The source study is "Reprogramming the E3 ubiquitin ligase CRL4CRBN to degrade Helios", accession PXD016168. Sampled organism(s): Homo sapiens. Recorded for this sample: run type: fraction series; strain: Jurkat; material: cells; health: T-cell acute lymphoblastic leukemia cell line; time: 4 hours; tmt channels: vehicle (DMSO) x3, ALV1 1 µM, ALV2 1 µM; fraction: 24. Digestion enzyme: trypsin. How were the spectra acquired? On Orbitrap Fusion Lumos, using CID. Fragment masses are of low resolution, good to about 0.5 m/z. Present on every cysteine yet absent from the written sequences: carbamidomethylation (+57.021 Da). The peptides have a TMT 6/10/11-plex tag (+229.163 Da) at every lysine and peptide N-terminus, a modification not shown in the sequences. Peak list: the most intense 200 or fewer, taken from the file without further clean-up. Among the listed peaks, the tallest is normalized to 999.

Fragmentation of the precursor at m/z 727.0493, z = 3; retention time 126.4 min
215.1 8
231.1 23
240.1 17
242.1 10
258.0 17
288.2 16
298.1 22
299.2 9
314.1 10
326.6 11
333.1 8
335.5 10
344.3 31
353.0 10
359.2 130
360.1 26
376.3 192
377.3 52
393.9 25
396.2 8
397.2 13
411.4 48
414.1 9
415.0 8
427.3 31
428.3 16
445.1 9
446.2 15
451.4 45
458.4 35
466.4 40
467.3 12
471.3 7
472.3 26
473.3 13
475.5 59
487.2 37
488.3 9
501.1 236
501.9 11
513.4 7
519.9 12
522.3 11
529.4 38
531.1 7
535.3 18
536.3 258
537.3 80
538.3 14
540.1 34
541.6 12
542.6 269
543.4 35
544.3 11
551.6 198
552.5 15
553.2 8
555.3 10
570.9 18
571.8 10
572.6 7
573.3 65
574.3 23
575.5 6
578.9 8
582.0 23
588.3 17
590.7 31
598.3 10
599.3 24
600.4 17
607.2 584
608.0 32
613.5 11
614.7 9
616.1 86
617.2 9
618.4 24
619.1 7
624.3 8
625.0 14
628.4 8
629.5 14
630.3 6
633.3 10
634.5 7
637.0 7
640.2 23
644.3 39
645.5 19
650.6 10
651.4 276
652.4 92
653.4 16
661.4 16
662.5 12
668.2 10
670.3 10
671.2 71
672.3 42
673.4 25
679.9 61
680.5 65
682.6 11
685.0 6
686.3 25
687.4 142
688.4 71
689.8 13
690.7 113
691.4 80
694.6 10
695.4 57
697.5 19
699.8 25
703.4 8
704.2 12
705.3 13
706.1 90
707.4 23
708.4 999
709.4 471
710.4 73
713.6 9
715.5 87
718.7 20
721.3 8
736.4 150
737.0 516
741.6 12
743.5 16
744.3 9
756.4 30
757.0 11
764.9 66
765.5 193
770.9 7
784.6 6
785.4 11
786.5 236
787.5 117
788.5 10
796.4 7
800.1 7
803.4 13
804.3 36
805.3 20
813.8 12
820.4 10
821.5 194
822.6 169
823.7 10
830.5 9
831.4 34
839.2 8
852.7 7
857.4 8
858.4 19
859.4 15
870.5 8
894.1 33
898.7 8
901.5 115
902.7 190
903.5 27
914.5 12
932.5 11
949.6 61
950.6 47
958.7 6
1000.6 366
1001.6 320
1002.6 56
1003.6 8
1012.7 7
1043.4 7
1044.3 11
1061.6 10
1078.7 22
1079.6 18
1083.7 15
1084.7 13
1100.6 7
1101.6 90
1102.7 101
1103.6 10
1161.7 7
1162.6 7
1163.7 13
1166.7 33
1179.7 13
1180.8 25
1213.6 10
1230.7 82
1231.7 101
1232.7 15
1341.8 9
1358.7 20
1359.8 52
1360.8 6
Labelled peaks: 376.3 = y1 +K, 536.3 = y2 +C, 651.4 = y3 +D, 708.4 = y4 +G, 821.5 = y5 +L, 411.4 = y5²⁺, 949.6 = y6 +Q, 475.5 = y6²⁺, 1078.7 = y7 +E, 359.2 = b1 +E, 687.4 = b4 +QTV, 786.5 = b5 +V, 901.5 = b6 +D, 1000.6 = b7 +V, 501.1 = b7²⁺, 1101.6 = b8 +T, 551.6 = b8²⁺, 1230.7 = b9 +E, 616.1 = b9²⁺, 736.4 = b11²⁺ +QL, 902.7 = b14²⁺ +GDC, 691.4 = y4-NH3, 542.6 = b8-H2O²⁺, 607.2 = b9-H2O²⁺, 360.1 = b1 isotope, 377.3 = y1 isotope, 537.3 = y2 isotope, 652.4 = y3 isotope, 709.4 = y4 isotope, 787.5 = b5 isotope, 950.6 = y6 isotope, 1079.6 = y7 isotope
Proposed sequence: EQTVVDVTEQLGDCK (prob. 0.99)
Mods: only the fixed ones | Elemental formula: C86[13C]8H157N21[15N]2O33S | Mass error: +0.8 ppm | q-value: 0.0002 | Protein match: Putative RNA polymerase II subunit B1 CTD phosphatase RPAP2 (RPAP2, Q8IXW5) | Precursor neutral mass: 2178.126 Da | Residues whose order the peaks leave open: Q2-V4